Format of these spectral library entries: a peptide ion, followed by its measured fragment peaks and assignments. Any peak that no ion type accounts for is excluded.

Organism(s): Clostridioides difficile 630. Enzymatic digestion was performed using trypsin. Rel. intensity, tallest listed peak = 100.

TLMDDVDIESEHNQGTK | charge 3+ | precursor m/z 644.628
(547.283 1)[y5] (684.342 4)[y6] (813.384 2)[y7] (882.402 1)[y8-H2O] (900.418 14)[y8]
(1011.448 7)[y9-H2O] (1029.459 13)[y9] (1124.535 2)[y10-H2O] (1142.541 14)[y10] (1239.555 3)[y11-H2O]
(1257.567 14)[y11] (1356.638 5)[y12] (1471.666 10)[y13] (1568.672 1)[y14-H2O] (1586.692 15)[y14]
(1699.719 7)[y15-H2O] (1717.732 100)[y15] (1830.814 2)[y16]
P(correct): 99%

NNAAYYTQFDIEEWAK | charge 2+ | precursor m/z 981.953
(404.229 1)[y3] (515.260 2)[y4-H2O] (533.272 3)[y4] (644.304 2)[y5-H2O] (662.315 4)[y5]
(680.268 2)[b6-NH3] (775.399 17)[y6] (890.426 6)[y7] (1037.494 21)[y8] (1148.529 17)[y9-NH3]
(1266.596 67)[y10] (1429.668 100)[y11] (1592.723 75)[y12]
P(correct): 99%

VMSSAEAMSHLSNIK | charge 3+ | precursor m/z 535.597
(461.271 8)[y4] (574.356 8)[y5] (711.413 17)[y6] (798.445 66)[y7] (929.485 36)[y8]
(1000.518 28)[y9] (1374.667 100)[y13]
P(correct): 99%

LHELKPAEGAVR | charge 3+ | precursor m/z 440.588
(350.193 2)[y7^2] (380.194 2)[b3] (402.247 6)[y4] (402.893 8)[y11^3] (414.243 1)[y8^2]
(434.584 1)[p-H2O^3] (470.784 2)[y9^2] (493.278 1)[b4] (513.281 1)[y5-H2O] (526.300 22)[y10-H2O^2]
(531.290 8)[y5] (535.305 6)[y10^2] (602.329 5)[y6] (699.381 100)[y7]
P(correct): 99%